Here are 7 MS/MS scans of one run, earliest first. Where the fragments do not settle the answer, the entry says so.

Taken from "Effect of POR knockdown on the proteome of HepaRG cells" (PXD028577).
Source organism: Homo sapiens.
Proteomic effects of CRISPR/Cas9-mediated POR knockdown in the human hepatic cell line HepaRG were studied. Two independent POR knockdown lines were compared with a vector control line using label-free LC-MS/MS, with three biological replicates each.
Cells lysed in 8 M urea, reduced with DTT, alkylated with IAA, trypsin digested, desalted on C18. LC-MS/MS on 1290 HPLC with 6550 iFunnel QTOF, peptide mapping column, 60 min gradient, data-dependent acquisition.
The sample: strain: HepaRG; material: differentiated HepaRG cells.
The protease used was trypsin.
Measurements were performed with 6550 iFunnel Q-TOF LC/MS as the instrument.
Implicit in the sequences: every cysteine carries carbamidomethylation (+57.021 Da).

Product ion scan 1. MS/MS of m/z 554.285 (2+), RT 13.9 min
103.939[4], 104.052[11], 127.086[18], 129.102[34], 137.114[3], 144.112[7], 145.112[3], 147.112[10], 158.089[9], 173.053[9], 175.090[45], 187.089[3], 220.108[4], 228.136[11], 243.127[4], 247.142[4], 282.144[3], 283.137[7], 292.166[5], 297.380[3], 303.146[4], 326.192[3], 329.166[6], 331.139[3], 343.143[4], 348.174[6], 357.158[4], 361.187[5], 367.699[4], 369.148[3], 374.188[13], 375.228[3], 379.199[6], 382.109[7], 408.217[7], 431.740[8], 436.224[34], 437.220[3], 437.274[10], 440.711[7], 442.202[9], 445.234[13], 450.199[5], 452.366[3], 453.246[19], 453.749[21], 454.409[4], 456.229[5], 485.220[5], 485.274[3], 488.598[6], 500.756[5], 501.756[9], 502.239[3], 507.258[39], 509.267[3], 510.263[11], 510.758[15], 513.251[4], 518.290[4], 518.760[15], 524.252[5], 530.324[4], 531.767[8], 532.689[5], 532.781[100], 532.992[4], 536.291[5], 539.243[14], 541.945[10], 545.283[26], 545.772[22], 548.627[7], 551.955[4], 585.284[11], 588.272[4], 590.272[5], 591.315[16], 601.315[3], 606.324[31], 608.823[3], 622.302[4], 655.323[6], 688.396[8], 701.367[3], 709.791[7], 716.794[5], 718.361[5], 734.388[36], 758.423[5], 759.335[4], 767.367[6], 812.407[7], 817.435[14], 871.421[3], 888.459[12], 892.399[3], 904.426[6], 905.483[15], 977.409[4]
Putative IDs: no peptide assigned

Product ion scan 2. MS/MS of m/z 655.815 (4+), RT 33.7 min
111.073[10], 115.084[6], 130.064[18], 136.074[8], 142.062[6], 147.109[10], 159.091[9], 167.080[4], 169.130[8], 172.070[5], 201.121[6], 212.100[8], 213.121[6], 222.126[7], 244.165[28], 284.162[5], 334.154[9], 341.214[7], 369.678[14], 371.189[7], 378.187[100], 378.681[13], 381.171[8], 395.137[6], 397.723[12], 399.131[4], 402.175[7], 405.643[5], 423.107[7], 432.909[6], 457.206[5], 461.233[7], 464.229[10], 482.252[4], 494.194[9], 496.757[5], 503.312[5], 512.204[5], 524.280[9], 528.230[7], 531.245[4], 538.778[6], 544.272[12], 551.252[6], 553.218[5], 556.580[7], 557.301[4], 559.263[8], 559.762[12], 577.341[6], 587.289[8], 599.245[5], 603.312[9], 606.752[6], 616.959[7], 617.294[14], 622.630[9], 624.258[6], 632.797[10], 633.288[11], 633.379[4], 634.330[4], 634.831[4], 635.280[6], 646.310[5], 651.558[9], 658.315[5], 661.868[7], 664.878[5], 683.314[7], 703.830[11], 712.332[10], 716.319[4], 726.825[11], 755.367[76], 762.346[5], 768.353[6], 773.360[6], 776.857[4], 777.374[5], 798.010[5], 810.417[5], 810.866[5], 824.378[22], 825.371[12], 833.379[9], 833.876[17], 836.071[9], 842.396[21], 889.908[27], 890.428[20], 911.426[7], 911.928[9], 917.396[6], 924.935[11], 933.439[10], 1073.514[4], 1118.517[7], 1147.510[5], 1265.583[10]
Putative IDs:
  FN(-17.03)GGGHINHSIFWTNLSPNGGGEPK, 25%
  FNGGGHIN(-17.03)HSIFWTNLSPNGGGEPK, 10%
Labelled peaks for the first candidate:
Imm-W 159.091
internal-NG 172.070
y2 244.165
internal-FW 334.154
y8-NH3^2 369.678
y8^2 378.187
b5-NH3 399.131
internal-WTN 402.175
y6 544.272
b6 553.218
b11^2 559.263
b17^3 622.630
b12^2 632.797
p-NH3^4 651.558
y7 658.315
y8 755.367
y9-H2O 824.378
b24^3 825.371
b15^2 833.379
b15^2+i 833.876
y9 842.396
b16^2 889.908
b9 917.396
b17-NH3^2 924.935
b17^2 933.439

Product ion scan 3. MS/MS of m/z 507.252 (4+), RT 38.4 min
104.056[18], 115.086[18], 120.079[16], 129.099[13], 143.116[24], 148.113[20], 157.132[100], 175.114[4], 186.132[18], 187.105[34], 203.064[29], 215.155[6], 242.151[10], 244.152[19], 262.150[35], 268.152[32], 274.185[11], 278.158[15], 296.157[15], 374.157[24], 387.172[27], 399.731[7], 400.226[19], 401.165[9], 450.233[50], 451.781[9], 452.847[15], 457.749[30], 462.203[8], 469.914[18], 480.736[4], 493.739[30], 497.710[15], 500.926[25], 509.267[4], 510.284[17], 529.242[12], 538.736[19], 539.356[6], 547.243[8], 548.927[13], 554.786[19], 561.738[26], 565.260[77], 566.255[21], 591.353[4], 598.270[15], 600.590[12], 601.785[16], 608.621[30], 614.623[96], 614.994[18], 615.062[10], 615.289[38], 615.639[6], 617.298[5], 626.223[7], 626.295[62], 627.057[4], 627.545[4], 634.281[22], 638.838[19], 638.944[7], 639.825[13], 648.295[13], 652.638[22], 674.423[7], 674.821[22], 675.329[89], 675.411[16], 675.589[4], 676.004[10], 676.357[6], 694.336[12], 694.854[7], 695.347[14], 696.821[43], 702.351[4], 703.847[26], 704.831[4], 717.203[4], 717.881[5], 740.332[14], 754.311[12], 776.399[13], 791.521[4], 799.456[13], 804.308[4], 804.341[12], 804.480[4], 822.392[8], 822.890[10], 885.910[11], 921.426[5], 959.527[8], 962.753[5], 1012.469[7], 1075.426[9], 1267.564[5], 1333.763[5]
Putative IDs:
  AIAELGIYPAVDPLDSTSR with a potassium ion in place of a proton (+37.956 Da) (unlocalised), 40%
Labelled peaks:
a2 157.132
y2 262.150
y4 450.233
y5-H2O 547.243
y5 565.260
y11^2 598.270
y16^2 885.910
y17^2 921.426

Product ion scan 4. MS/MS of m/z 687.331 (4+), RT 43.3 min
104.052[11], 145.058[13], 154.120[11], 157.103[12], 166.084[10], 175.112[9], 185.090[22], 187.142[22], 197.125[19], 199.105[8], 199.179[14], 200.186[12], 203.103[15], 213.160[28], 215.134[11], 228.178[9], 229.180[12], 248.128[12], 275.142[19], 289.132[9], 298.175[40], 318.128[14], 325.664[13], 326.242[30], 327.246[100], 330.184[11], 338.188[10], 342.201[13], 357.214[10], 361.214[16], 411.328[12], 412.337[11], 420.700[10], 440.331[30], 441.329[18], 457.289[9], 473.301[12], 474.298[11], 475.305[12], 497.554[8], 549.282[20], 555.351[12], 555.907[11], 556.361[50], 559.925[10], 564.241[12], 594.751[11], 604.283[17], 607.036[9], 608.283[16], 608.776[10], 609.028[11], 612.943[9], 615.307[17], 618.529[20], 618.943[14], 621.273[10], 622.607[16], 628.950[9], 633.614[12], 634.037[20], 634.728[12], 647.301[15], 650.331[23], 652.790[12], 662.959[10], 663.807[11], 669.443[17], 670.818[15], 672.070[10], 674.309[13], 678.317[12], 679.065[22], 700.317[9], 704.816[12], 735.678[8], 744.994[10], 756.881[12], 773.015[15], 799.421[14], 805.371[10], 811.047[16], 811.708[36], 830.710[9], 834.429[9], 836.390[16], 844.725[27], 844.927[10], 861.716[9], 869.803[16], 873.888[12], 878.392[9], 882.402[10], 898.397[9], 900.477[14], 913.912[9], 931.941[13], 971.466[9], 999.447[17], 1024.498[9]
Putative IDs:
  LTTPTYGDLNHLVSATMSGVTTCLR, carrying a potassium ion in place of a proton (+37.956 Da) at an undetermined site, 40%
Labelled peaks:
Imm-M 104.052
a2 187.142
b2-H2O 197.125
y4^2 275.142
b3-H2O 298.175
y5^2 325.664
y4 549.282
y5 650.331
b12-NH3^2 674.309
y22^3 811.047
y23^3 844.725
y24^3 878.392
b19^2 999.447
y9 1024.498

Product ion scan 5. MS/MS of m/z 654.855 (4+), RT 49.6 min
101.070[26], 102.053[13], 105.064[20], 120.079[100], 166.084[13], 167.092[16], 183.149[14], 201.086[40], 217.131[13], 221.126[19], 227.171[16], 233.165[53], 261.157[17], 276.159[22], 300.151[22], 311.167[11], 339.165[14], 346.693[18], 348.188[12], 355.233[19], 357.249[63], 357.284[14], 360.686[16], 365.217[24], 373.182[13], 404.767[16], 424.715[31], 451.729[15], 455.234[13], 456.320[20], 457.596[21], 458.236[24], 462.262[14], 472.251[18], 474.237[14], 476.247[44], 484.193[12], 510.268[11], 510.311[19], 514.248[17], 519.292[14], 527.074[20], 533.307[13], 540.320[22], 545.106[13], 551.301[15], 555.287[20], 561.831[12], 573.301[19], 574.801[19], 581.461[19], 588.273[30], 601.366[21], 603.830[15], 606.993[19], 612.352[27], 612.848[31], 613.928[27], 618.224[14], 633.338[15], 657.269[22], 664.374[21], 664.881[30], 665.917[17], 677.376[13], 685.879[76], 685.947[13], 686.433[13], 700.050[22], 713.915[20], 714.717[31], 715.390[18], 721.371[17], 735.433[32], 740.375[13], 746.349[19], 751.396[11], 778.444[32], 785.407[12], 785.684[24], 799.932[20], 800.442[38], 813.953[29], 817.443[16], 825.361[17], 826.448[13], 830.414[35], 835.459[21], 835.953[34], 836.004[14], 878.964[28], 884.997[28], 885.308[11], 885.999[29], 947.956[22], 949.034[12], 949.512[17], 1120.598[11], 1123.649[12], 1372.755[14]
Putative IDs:
  FLSQPFQVAEVFTGHMGK(+43.01)LVPLK, 75%
Labelled peaks:
Imm-Q 101.070
Imm-F 120.079
a2 233.165
b2 261.157
b3 348.188
y3 357.249
y4 456.320
y12^3 457.596
b4-H2O 458.236
b4 476.247
y9^2 533.307
b5-H2O 555.287
y10^2 561.831
b5 573.301
y11-NH3^2 603.830
y11^2 612.352
y11^2+i 612.848
y12-NH3^2 677.376
y12^2 685.879
y13^2 735.433
y14^2 799.932
y15-H2O^2 826.448
b7-H2O 830.414
y15^2 835.459
y16^2 884.997
y17^2 949.034

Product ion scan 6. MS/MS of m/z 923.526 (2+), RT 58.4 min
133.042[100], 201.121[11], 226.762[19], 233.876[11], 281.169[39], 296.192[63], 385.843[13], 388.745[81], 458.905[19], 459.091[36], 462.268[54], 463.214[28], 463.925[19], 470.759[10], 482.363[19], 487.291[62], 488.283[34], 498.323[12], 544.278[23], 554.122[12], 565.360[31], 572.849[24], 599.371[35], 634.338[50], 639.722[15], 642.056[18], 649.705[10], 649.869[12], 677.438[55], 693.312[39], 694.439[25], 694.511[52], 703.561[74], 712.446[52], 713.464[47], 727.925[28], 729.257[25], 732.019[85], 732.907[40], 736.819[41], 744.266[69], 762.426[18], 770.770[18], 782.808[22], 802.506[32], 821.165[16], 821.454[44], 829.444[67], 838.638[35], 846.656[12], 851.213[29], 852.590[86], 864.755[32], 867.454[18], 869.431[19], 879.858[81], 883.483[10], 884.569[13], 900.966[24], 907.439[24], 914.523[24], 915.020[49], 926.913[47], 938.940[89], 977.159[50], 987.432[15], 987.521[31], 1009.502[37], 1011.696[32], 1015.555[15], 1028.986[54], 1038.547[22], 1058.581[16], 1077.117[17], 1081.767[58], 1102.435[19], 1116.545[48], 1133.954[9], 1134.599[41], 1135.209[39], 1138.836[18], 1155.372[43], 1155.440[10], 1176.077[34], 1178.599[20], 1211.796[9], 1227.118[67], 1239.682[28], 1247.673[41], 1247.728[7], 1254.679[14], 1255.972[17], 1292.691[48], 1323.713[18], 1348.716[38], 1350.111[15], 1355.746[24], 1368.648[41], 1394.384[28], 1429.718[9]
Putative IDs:
  LIGLTTIFSATALGFLAH, 75%
Labelled peaks:
b5 498.323
y5 544.278
b6 599.371
b7-H2O 694.439
b7 712.446
y8 829.444
p-H2O^2 914.523
p-NH3^2 915.020
y10 987.521
y11 1134.599
y12 1247.673
y13 1348.716

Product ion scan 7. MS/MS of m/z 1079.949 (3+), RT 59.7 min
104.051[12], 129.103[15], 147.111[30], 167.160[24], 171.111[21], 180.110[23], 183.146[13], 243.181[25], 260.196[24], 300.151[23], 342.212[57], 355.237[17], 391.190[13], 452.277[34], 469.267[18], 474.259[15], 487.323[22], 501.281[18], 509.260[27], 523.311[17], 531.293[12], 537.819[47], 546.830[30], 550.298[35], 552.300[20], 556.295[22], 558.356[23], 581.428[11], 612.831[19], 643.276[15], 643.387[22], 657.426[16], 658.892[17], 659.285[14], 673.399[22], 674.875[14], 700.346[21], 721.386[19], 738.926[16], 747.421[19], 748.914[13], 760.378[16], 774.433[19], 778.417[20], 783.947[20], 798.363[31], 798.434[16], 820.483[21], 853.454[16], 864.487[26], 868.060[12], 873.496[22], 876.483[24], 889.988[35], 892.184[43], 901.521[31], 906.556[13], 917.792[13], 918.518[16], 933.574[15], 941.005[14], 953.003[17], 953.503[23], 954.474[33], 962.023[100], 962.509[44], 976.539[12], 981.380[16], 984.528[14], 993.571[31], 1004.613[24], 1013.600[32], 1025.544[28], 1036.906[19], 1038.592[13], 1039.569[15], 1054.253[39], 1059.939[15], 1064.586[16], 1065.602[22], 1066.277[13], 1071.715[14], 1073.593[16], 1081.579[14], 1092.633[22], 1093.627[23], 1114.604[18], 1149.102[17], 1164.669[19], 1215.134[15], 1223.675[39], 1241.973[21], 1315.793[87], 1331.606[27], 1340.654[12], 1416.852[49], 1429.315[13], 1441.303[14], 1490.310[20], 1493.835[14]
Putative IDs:
  LGPALATGNVVVMK(+43.01)VAEQTPLTALYVANLIK, 85%
Chemical formula: C147H249N37O42S | Calculated mass: 3236.8207 Da | Bonds covered: 17 of 30 | Organism: Homo sapiens | Order not shown by the fragments: L1-G2, P3-L5, T7-V11, K14-V15, A16-Q18, P20-T22, N28-L29
Labelled peaks:
Imm-M 104.051
y1-H2O 129.103
y1 147.111
b2 171.111
y2 260.196
internal-VAE 300.151
internal-K(+43.01)VA 342.212
b5 452.277
y4 487.323
internal-VVMK(+43.01) 501.281
b6 523.311
y5 558.356
y6 657.426
b15-NH3^2 738.926
b15^2 747.421
b16-NH3^2 774.433
b9-NH3 778.417
y7 820.483
y16-NH3^2 864.487
b10-H2O 876.483
y8 933.574
b19-H2O^2 953.003
b19-NH3^2 953.503
b19^2 962.023
b11-NH3 976.539
b11 993.571
y9 1004.613
y19-H2O^2 1064.586
y19^2 1073.593
b12 1092.633
b12+i 1093.627
y20-NH3^2 1114.604
b13 1223.675
y12 1315.793
y13 1416.852
y27-H2O^2 1441.303
b15 1493.835